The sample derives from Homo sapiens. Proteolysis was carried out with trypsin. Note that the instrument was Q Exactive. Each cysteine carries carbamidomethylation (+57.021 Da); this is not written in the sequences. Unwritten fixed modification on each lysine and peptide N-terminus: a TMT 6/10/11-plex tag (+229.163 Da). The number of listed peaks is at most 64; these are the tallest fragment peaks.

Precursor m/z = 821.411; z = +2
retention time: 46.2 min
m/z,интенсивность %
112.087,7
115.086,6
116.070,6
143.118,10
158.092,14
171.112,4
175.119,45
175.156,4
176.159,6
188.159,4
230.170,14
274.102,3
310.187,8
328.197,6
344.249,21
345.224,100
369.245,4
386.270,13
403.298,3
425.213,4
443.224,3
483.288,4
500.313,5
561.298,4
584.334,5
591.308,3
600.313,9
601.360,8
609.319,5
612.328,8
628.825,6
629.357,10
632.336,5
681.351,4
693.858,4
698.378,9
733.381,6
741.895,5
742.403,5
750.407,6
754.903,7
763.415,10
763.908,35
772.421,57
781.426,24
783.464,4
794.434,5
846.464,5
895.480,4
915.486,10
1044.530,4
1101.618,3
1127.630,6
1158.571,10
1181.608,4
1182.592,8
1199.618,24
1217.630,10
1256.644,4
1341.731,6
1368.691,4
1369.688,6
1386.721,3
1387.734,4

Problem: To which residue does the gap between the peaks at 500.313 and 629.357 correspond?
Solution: Between the peaks lies a gap of 129.044, matching glutamate (E), for which the residue mass is 129.043.

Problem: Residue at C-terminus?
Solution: R = arginine.

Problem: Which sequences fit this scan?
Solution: RNES(+79.97)LTATDGLR
Probability correct: 99%

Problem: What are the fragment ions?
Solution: 112.087 = imm R-17 | 143.118 = internal GL-28 | 158.092 = y1-17 | 171.112 = internal GL | 175.119 = y1 | 230.170 = intact tag | 274.102 = internal TDG | 328.197 = y3-17 | 345.224 = y3 | 386.270 = b1 | 443.224 = y4-17 | 483.288 = b2-17 | 500.313 = b2 | 561.298 = y5 | 600.313 = b9-98^2 | 601.360 = a3 | 612.328 = b3-17 | 628.825 = b10-98^2 | 629.357 = b3 | 632.336 = y6 | 698.378 = b4-98 | 733.381 = y7 | 772.421 = p-98^2 | 846.464 = y8 | 915.486 = y9-98 | 1044.530 = y10-98 | 1158.571 = y11-98 | 1199.618 = b9-98 | 1256.644 = b10-98